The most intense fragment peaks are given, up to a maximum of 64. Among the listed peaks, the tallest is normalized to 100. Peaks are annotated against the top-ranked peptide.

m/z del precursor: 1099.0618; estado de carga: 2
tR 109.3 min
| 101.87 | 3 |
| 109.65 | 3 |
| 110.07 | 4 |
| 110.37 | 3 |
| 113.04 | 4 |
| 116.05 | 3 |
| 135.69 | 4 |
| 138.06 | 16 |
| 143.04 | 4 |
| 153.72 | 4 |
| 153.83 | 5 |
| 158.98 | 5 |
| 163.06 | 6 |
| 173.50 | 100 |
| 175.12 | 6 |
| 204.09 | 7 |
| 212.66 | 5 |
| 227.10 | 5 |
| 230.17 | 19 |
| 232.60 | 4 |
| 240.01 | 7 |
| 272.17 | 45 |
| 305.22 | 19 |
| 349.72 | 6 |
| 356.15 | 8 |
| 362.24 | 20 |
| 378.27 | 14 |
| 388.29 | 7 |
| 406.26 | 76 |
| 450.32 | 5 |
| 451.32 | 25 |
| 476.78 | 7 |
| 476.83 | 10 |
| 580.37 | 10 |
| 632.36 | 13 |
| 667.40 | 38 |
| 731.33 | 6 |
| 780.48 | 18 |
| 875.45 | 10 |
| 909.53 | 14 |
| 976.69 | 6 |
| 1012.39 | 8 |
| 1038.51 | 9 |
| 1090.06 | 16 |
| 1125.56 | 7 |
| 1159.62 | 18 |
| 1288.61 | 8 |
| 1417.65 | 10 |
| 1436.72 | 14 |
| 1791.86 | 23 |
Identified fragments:
mz,ion
451.32,y(1)
580.37,y(2)
667.40,y(3)
780.48,y(4)
909.53,y(5)
1159.62,y(7)
1436.72,y(10)
1791.86,y(13)
406.26,b(1)
632.36,b(3)
875.45,b(6)
1038.51,b(7)
1288.61,b(9)
1417.65,b(10)
378.27,a(1)
1090.06,precursor-H2O++
227.10,int. PE
356.15,int. PEE
305.22,cleaved tag
Proposed sequence: [+304.2071]-TPEEGGYSYEISEK[+304.2071]
Probability: 0.99
Could also be: n/a
Share of listed intensity explained: 51%
Bonds covered: 10 of 13
Protein: Microtubule-associated protein 1B (Map1b, P14873)
Residues: 1945-1958
Precursor neutral mass: 2196.109 Da

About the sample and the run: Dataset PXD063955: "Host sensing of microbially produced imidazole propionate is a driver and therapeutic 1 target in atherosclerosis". The sample was prepared from Mus musculus. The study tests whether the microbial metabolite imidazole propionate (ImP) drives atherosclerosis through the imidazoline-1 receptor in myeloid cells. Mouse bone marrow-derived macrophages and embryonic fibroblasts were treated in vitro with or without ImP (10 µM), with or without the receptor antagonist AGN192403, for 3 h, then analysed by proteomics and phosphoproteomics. The proteins underwent trypsin digestion. Instrument: Orbitrap Fusion; fragmentation: HCD.